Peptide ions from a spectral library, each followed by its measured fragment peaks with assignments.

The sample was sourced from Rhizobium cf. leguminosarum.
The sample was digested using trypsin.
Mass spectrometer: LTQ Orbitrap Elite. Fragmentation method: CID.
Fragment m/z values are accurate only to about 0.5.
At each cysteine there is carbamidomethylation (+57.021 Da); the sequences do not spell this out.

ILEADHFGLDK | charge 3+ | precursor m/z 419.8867
199.0 , 17 <a2>; 200.0 , 1; 227.0 , 16 <b2>
228.0 , 1; 305.1 , 1; 340.0 , 1
356.1 , 1; 402.1 , 2; 432.1 , 1
442.6 , 1; 451.6 , 7 <y8++>; 507.2 , 23 <y9-H2O++>
507.6 , 16; 516.3 , 100 <y9++>; 528.8 , 2
529.2 , 2; 556.6 , 1; 557.2 , 2
557.8 , 2; 572.8 , 38 <y10++>; 573.2 , 18
579.2 , 1; 580.3 , 1; 885.4 , 1
Est. probability: 99%

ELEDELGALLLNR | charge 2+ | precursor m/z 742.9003
261.9 , 17; 288.8 , 61 <y2>; 402.0 , 42 <y3>
469.0 , 18 <b4-H2O>; 499.2 , 22; 500.1 , 18
515.1 , 62 <y4>; 516.2 , 28 <y4 iso1>; 566.4 , 17
593.5 , 19; 598.0 , 21 <b5-H2O>; 612.1 , 21
614.0 , 15; 616.0 , 16 <b5>; 619.3 , 31
628.2 , 100 <y5>; 628.8 , 16; 629.1 , 16
647.1 , 17; 695.3 , 40; 696.3 , 17
698.1 , 15; 699.2 , 31 <y6>; 700.6 , 15
701.8 , 15; 707.4 , 20; 711.2 , 26 <b6-H2O>
716.1 , 15; 716.9 , 42; 720.2 , 16
724.2 , 15; 724.6 , 24; 725.2 , 29
726.2 , 22; 729.1 , 56 <b6>; 730.5 , 19
733.3 , 24; 756.3 , 73 <y7>; 757.3 , 59
765.7 , 19; 786.3 , 17 <b7>; 838.8 , 24
839.3 , 24; 840.9 , 16; 841.5 , 18
848.6 , 21; 857.2 , 30 <b8>; 863.6 , 18
869.4 , 42 <y8>; 888.7 , 20; 947.6 , 18
953.2 , 21; 970.2 , 60 <b9>; 971.3 , 23 <b9 iso1>
998.5 , 27 <y9>; 1033.9 , 19; 1083.3 , 61 <b10>
1113.5 , 23 <y10>; 1196.4 , 24 <b11>; 1197.4 , 27
1208.4 , 15; 1233.3 , 22; 1242.4 , 29 <y11>
1242.7 , 15
Est. probability: 99%

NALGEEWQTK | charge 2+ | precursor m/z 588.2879
265.9 , 11; 284.0 , 8; 299.0 , 24 <b3>
331.9 , 7; 345.1 , 10; 353.1 , 7
371.2 , 8; 403.1 , 12; 424.0 , 14
430.1 , 9; 442.1 , 17; 443.2 , 8
446.2 , 25; 447.7 , 10; 456.1 , 29
456.5 , 15; 492.9 , 7; 495.1 , 9
495.8 , 10 <y8++>; 496.6 , 7; 497.2 , 15
513.1 , 14; 531.2 , 11 <y9++>; 531.7 , 9
532.0 , 9; 536.2 , 9; 545.1 , 8 <y4-NH3>
545.6 , 21; 549.7 , 7; 550.2 , 20
557.1 , 10; 562.1 , 12 <y4>; 570.3 , 17
571.2 , 35; 571.9 , 9; 572.2 , 11
575.9 , 11; 576.2 , 15; 579.3 , 21 <precursor-H2O++>
579.7 , 21; 580.2 , 30 <precursor-NH3++>; 628.1 , 7
660.3 , 11; 665.2 , 22; 691.2 , 9 <y5>
731.3 , 9; 736.3 , 64; 736.8 , 10
757.3 , 14; 807.3 , 44; 820.3 , 38 <y6>
821.4 , 11 <y6 iso1>; 832.3 , 7; 846.4 , 8
877.4 , 50 <y7>; 878.3 , 36 <y7 iso1>; 894.4 , 100
931.3 , 7; 949.4 , 12; 990.5 , 21 <y8>
991.4 , 20; 993.4 , 15; 1003.4 , 7
1032.5 , 7
Est. probability: 99%